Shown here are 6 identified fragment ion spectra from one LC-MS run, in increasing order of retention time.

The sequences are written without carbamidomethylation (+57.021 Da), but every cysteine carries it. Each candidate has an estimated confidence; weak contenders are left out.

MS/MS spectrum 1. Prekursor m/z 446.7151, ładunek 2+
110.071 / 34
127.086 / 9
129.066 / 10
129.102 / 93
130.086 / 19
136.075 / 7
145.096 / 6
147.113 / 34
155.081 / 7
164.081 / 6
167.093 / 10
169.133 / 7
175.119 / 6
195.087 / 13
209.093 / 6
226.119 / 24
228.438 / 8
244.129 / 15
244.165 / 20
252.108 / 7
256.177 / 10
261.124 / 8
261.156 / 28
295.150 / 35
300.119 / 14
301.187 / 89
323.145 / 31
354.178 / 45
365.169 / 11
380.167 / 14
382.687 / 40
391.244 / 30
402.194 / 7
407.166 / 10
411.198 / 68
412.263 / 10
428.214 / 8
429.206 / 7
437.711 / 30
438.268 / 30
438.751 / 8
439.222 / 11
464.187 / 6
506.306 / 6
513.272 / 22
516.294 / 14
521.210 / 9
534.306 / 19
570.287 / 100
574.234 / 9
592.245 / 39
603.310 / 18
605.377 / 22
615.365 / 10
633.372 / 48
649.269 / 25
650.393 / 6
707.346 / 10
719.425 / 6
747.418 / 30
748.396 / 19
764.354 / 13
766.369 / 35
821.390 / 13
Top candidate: AGGHGPDGPK
Reliability: 99%
Peak assignments:
110.071 / 34 immonium H
127.086 / 9 internal GP-CO
129.066 / 10 b2
129.102 / 93 y1-H2O
130.086 / 19 y1-NH3
136.075 / 7 ?
145.096 / 6 ?
147.113 / 34 y1
155.081 / 7 internal GP
164.081 / 6 ?
167.093 / 10 internal GH-CO
169.133 / 7 ?
175.119 / 6 ?
195.087 / 13 internal GH
209.093 / 6 ?
226.119 / 24 ?
228.438 / 8 ?
244.129 / 15 ?
244.165 / 20 y2
252.108 / 7 internal GGH
256.177 / 10 ?
261.124 / 8 ?
261.156 / 28 ?
295.150 / 35 a4
300.119 / 14 ?
301.187 / 89 y3
323.145 / 31 b4
354.178 / 45 y7²⁺
365.169 / 11 ?
380.167 / 14 b5
382.687 / 40 y8²⁺
391.244 / 30 ?
402.194 / 7 y9-H2O²⁺
407.166 / 10 internal HGPD
411.198 / 68 y9²⁺
412.263 / 10 ?
428.214 / 8 ?
429.206 / 7 ?
437.711 / 30 precursor-H2O²⁺
438.268 / 30 ?
438.751 / 8 ?
439.222 / 11 ?
464.187 / 6 ?
506.306 / 6 ?
513.272 / 22 ?
516.294 / 14 ?
521.210 / 9 ?
534.306 / 19 ?
570.287 / 100 y6
574.234 / 9 b7-H2O
592.245 / 39 b7
603.310 / 18 ?
605.377 / 22 ?
615.365 / 10 ?
633.372 / 48 ?
649.269 / 25 b8
650.393 / 6 ?
707.346 / 10 y7
719.425 / 6 ?
747.418 / 30 ?
748.396 / 19 ?
764.354 / 13 ?
766.369 / 35 ?
821.390 / 13 y9

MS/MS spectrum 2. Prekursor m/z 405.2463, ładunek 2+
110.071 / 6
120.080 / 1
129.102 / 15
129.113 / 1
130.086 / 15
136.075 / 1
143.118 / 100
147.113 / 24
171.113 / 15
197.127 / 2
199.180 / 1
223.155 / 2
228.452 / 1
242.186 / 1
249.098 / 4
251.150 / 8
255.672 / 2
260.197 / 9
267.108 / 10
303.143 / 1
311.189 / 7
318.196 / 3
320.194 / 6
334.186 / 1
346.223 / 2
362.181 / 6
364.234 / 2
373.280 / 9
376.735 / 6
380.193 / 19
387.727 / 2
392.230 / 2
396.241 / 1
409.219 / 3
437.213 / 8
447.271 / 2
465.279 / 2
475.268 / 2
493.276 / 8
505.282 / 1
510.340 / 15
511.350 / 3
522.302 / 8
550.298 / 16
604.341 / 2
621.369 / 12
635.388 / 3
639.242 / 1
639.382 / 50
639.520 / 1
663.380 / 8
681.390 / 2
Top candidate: GIEHLLK
Reliability: 99%
Peak assignments:
110.071 / 6 immonium H
120.080 / 1 ?
129.102 / 15 y1-H2O
129.113 / 1 ?
130.086 / 15 y1-NH3
136.075 / 1 ?
143.118 / 100 a2
147.113 / 24 y1
171.113 / 15 b2
197.127 / 2 ?
199.180 / 1 ?
223.155 / 2 internal HL-CO
228.452 / 1 ?
242.186 / 1 y2-H2O
249.098 / 4 internal EH-H2O
251.150 / 8 internal HL
255.672 / 2 y4²⁺
260.197 / 9 y2
267.108 / 10 internal EH
303.143 / 1 ?
311.189 / 7 y5-H2O²⁺
318.196 / 3 ?
320.194 / 6 y5²⁺
334.186 / 1 ?
346.223 / 2 ?
362.181 / 6 internal IEH-H2O
364.234 / 2 internal HLL
373.280 / 9 y3
376.735 / 6 y6²⁺
380.193 / 19 internal IEH
387.727 / 2 ?
392.230 / 2 ?
396.241 / 1 precursor-H2O²⁺
409.219 / 3 a4
437.213 / 8 b4
447.271 / 2 ?
465.279 / 2 ?
475.268 / 2 ?
493.276 / 8 internal IEHL
505.282 / 1 ?
510.340 / 15 y4
511.350 / 3 ?
522.302 / 8 a5
550.298 / 16 b5
604.341 / 2 ?
621.369 / 12 y5-H2O
635.388 / 3 a6
639.242 / 1 ?
639.382 / 50 y5
639.520 / 1 ?
663.380 / 8 b6
681.390 / 2 ?

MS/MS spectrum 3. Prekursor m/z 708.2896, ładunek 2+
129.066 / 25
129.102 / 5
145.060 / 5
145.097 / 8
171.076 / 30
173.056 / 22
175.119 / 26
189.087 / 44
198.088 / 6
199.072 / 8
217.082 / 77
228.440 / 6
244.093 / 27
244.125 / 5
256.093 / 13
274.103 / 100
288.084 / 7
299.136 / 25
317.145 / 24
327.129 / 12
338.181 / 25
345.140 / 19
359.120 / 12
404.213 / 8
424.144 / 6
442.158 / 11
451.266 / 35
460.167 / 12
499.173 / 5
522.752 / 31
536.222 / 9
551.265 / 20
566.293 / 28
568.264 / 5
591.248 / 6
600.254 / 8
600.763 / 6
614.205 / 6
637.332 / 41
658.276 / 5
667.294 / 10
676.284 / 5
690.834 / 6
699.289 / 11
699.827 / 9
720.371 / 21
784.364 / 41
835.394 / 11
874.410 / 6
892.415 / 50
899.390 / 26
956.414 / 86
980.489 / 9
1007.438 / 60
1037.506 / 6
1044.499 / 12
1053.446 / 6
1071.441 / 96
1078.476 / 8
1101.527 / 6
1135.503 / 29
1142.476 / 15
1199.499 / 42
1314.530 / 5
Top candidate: TDGADGDM(+15.99)ADLYR
Reliability: 99%
Peak assignments:
129.066 / 25 internal GA
129.102 / 5 ?
145.060 / 5 internal DG-CO
145.097 / 8 ?
171.076 / 30 ?
173.056 / 22 internal DG
175.119 / 26 y1
189.087 / 44 a2
198.088 / 6 ?
199.072 / 8 b2-H2O
217.082 / 77 b2
228.440 / 6 ?
244.093 / 27 internal DGA
244.125 / 5 ?
256.093 / 13 b3-H2O
274.103 / 100 b3
288.084 / 7 internal DGD
299.136 / 25 ?
317.145 / 24 a4
327.129 / 12 b4-H2O
338.181 / 25 y2
345.140 / 19 b4
359.120 / 12 internal DGAD
404.213 / 8 ?
424.144 / 6 ?
442.158 / 11 b5-H2O
451.266 / 35 y3
460.167 / 12 b5
499.173 / 5 b6-H2O
522.752 / 31 ?
536.222 / 9 y9²⁺
551.265 / 20 ?
566.293 / 28 y4
568.264 / 5 ?
591.248 / 6 y11-H2O²⁺
600.254 / 8 y11²⁺
600.763 / 6 ?
614.205 / 6 b7-H2O
637.332 / 41 y5
658.276 / 5 ?
667.294 / 10 ?
676.284 / 5 ?
690.834 / 6 ?
699.289 / 11 precursor-H2O²⁺
699.827 / 9 ?
720.371 / 21 y6-CH4SO
784.364 / 41 y6
835.394 / 11 y7-CH4SO
874.410 / 6 ?
892.415 / 50 y8-CH4SO
899.390 / 26 y7
956.414 / 86 y8
980.489 / 9 ?
1007.438 / 60 y9-CH4SO
1037.506 / 6 ?
1044.499 / 12 ?
1053.446 / 6 ?
1071.441 / 96 y9
1078.476 / 8 y10-CH4SO
1101.527 / 6 ?
1135.503 / 29 y11-CH4SO
1142.476 / 15 y10
1199.499 / 42 y11
1314.530 / 5 y12

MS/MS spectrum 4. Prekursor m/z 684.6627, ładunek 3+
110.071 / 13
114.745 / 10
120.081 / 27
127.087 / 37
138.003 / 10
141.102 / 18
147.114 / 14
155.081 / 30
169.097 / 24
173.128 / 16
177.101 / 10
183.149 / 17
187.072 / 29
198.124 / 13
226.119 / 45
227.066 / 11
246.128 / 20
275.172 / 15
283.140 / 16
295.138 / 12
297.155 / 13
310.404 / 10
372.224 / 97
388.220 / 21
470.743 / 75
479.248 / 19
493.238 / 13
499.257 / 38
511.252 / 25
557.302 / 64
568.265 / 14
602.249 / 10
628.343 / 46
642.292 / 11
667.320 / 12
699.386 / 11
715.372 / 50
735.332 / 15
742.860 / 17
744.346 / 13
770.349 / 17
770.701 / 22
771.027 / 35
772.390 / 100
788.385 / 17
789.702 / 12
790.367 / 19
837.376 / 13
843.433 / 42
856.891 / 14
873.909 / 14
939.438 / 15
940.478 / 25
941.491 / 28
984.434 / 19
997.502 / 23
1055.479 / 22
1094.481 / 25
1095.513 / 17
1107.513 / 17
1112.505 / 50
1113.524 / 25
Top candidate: GEVGPAGPN(+0.98)GFAGPAGSAGQPGAK
Reliability: 95%
Peak assignments:
110.071 / 13 ?
114.745 / 10 ?
120.081 / 27 immonium F
127.087 / 37 internal GP-CO
138.003 / 10 ?
141.102 / 18 internal PA-CO
147.114 / 14 y1
155.081 / 30 internal GP
169.097 / 24 internal PA
173.128 / 16 ?
177.101 / 10 ?
183.149 / 17 ?
187.072 / 29 b2
198.124 / 13 internal QP-CO
226.119 / 45 internal QP
227.066 / 11 ?
246.128 / 20 ?
275.172 / 15 y3
283.140 / 16 internal GQP
295.138 / 12 ?
297.155 / 13 internal AGPA
310.404 / 10 ?
372.224 / 97 y4
388.220 / 21 ?
470.743 / 75 y11²⁺
479.248 / 19 ?
493.238 / 13 b6-H2O
499.257 / 38 y12²⁺
511.252 / 25 b6
557.302 / 64 y6
568.265 / 14 b7
602.249 / 10 ?
628.343 / 46 y7
642.292 / 11 ?
667.320 / 12 ?
699.386 / 11 ?
715.372 / 50 y8
735.332 / 15 ?
742.860 / 17 y17²⁺
744.346 / 13 ?
770.349 / 17 ?
770.701 / 22 ?
771.027 / 35 ?
772.390 / 100 y9
788.385 / 17 ?
789.702 / 12 ?
790.367 / 19 ?
837.376 / 13 b10
843.433 / 42 y10
856.891 / 14 ?
873.909 / 14 ?
939.438 / 15 ?
940.478 / 25 y11
941.491 / 28 ?
984.434 / 19 b11
997.502 / 23 y12
1055.479 / 22 b12
1094.481 / 25 b13-H2O
1095.513 / 17 ?
1107.513 / 17 ?
1112.505 / 50 b13
1113.524 / 25 ?

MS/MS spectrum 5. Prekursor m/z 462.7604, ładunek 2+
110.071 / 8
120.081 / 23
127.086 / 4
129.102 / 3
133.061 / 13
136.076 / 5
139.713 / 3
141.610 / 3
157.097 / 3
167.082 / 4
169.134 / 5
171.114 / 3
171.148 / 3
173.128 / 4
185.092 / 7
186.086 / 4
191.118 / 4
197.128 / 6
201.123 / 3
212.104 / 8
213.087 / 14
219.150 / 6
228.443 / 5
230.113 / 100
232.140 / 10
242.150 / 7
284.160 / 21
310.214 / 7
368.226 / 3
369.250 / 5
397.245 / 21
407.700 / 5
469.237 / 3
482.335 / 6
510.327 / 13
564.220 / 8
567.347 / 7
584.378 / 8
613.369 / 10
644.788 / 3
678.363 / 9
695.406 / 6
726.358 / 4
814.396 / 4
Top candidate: SPVLLGQPN
Reliability: 99%
Peak assignments:
110.071 / 8 ?
120.081 / 23 ?
127.086 / 4 ?
129.102 / 3 ?
133.061 / 13 y1
136.076 / 5 ?
139.713 / 3 ?
141.610 / 3 ?
157.097 / 3 a2
167.082 / 4 b2-H2O
169.134 / 5 internal PV-CO
171.114 / 3 internal LG
171.148 / 3 ?
173.128 / 4 ?
185.092 / 7 b2
186.086 / 4 internal GQ
191.118 / 4 ?
197.128 / 6 internal PV
201.123 / 3 ?
212.104 / 8 y2-H2O
213.087 / 14 y2-NH3
219.150 / 6 ?
228.443 / 5 ?
230.113 / 100 y2
232.140 / 10 ?
242.150 / 7 ?
284.160 / 21 b3
310.214 / 7 internal PVL
368.226 / 3 ?
369.250 / 5 a4
397.245 / 21 b4
407.700 / 5 ?
469.237 / 3 ?
482.335 / 6 a5
510.327 / 13 b5
564.220 / 8 ?
567.347 / 7 b6
584.378 / 8 ?
613.369 / 10 ?
644.788 / 3 ?
678.363 / 9 ?
695.406 / 6 b7
726.358 / 4 ?
814.396 / 4 ?

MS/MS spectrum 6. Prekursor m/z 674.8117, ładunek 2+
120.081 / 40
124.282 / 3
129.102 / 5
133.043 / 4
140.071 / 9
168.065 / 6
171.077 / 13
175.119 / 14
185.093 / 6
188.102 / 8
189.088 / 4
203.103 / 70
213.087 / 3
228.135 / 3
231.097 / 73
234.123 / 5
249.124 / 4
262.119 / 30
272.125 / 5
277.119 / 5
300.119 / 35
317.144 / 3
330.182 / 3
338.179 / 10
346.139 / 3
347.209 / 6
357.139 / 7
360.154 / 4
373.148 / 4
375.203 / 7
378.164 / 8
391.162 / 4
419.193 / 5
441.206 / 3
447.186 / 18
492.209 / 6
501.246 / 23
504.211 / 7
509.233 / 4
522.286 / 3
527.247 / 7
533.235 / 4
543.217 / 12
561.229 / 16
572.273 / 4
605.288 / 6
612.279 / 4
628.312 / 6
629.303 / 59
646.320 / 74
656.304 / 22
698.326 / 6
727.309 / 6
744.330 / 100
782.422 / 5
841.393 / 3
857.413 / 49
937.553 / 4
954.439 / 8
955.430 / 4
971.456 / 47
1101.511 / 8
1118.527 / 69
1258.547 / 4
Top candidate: TEFNLN(+0.98)QYYR
Reliability: 99%
Peak assignments:
120.081 / 40 immonium F
124.282 / 3 ?
129.102 / 5 ?
133.043 / 4 ?
140.071 / 9 ?
168.065 / 6 ?
171.077 / 13 ?
175.119 / 14 y1
185.093 / 6 ?
188.102 / 8 ?
189.088 / 4 ?
203.103 / 70 a2
213.087 / 3 b2-H2O
228.135 / 3 internal NL
231.097 / 73 b2
234.123 / 5 internal FN-CO
249.124 / 4 internal EF-CO
262.119 / 30 internal FN
272.125 / 5 ?
277.119 / 5 internal EF
300.119 / 35 ?
317.144 / 3 ?
330.182 / 3 ?
338.179 / 10 y2
346.139 / 3 ?
347.209 / 6 ?
357.139 / 7 ?
360.154 / 4 b3-H2O
373.148 / 4 internal EFN-H2O
375.203 / 7 internal FNL
378.164 / 8 b3
391.162 / 4 internal EFN
419.193 / 5 ?
441.206 / 3 ?
447.186 / 18 ?
492.209 / 6 b4
501.246 / 23 y3
504.211 / 7 ?
509.233 / 4 ?
522.286 / 3 ?
527.247 / 7 ?
533.235 / 4 ?
543.217 / 12 ?
561.229 / 16 ?
572.273 / 4 ?
605.288 / 6 b5
612.279 / 4 y4-NH3
628.312 / 6 ?
629.303 / 59 y4
646.320 / 74 ?
656.304 / 22 ?
698.326 / 6 ?
727.309 / 6 y5-NH3
744.330 / 100 y5
782.422 / 5 ?
841.393 / 3 ?
857.413 / 49 y6
937.553 / 4 ?
954.439 / 8 ?
955.430 / 4 ?
971.456 / 47 y7
1101.511 / 8 ?
1118.527 / 69 y8
1258.547 / 4 ?

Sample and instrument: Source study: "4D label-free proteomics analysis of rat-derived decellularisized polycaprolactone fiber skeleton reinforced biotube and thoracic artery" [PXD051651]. Taxon: Rattus norvegicus. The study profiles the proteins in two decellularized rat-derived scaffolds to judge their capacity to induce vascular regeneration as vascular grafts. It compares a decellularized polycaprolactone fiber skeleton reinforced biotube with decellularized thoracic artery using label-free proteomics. Decellularized scaffolds trypsin-digested; peptides separated on EASY-nLC 1000 nano-UHPLC, NSI ionization, analysed label-free (4D) on Orbitrap Exploris 480. Conditions of this sample: material: decellularized polycaprolactone fiber reinforced biotube. The protease used was trypsin. The data were collected using HCD fragmentation.